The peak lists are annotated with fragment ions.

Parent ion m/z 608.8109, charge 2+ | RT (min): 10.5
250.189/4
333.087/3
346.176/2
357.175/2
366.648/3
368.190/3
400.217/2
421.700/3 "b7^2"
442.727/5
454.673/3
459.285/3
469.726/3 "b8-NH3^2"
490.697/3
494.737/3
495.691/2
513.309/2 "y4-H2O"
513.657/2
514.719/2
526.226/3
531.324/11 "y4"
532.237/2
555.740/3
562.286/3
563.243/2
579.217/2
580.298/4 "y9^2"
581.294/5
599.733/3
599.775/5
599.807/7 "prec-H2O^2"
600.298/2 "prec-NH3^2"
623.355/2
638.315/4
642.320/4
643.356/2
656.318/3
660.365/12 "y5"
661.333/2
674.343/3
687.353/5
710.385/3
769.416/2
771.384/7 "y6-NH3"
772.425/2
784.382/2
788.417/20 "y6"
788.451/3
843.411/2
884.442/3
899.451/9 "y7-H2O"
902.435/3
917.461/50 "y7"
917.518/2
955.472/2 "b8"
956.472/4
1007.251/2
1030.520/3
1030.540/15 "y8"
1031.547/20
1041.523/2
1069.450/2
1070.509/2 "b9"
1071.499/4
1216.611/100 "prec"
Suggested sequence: GEIEQERIDK
Confidence: 0.80
Next best: GEIEQERLDK, probability 0.20
Mass alone cannot separate the I and L versions.
Measured neutral mass: 1215.607 Da

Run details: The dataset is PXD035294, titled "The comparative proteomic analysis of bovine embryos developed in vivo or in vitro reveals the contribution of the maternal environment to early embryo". Sample source (organism): Bos taurus. Protein cleavage by trypsin. Spectrometer: timsTOF.